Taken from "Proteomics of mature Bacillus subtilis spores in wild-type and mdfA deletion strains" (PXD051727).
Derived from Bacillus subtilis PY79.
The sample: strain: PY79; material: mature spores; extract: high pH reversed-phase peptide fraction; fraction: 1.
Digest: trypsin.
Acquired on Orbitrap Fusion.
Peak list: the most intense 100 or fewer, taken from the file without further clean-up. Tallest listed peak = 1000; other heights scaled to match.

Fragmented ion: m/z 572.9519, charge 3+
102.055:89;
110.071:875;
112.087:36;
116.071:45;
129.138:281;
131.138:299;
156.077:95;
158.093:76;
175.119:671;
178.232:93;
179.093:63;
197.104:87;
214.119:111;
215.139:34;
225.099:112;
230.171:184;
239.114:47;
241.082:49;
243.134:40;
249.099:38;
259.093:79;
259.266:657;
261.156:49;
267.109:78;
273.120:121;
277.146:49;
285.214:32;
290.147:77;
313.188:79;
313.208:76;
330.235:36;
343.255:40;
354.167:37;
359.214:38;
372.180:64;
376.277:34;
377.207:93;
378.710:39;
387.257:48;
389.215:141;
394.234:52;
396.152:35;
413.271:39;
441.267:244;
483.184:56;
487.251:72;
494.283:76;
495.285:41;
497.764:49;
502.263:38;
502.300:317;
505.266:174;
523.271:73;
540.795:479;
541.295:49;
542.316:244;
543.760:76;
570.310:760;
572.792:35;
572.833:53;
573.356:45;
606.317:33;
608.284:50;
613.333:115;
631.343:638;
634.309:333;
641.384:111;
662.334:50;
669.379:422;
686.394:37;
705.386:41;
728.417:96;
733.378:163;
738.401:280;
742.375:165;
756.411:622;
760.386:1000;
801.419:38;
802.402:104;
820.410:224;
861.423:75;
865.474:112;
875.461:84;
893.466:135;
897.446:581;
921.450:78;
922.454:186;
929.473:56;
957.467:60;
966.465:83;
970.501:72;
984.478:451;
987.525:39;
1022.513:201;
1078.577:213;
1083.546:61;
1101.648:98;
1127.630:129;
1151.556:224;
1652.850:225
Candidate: (tmt)-M(ox)QEVSHEEIVDR - very strong, 99%
Monoisotopic mass: 1715.8351 Da; Precursor error: -0.7 ppm; Intensity explained: 70%; Bond coverage: 11 of 11; From protein: Putative phosphoesterase YjcG (yjcG, O31629); Protein positions: 136-147; Precursor neutral mass: 1715.834 Da; Stretches of unproven order: none
Ions assigned: y1 175.119, y2 290.147, y3 389.215, y4 502.300, y5 631.343, y6 760.386, y7 897.446, y8 984.478, y9 1083.546, b1 377.207, b2 505.266, b3 634.309, b4 733.378, b5 820.410, b6 957.467, b7(2+) 543.760, b8(2+) 608.284, y1-NH3 158.093, y2-NH3 273.120, y5-H2O 613.333, y6-H2O 742.375, y6-NH3(2+) 372.180, y8-H2O 966.465, b2-CH4SO 441.267, b2-H2O 487.251, b3-CH4SO 570.310, b4-CH4SO 669.379, b5-CH4SO 756.411, b5-H2O 802.402, b6-CH4SO 893.466, b7-CH4SO 1022.513, b8-CH4SO 1151.556, a3 606.317, a4 705.386, a6 929.473, int(SH-CO) 197.104, int(EI-CO) 215.139, int(SH) 225.099, int(HE-CO) 239.114, int(EE-H2O) 241.082, int(EI) 243.134, int(HE-H2O) 249.099, int(EE) 259.093, int(HE) 267.109, int(HEE) 396.152, int(SHEE) 483.184, imm E 102.055, imm H 110.071, imm R-NH3 112.087, cleaved tag 230.171, tag reporter 129.138, tag reporter 131.138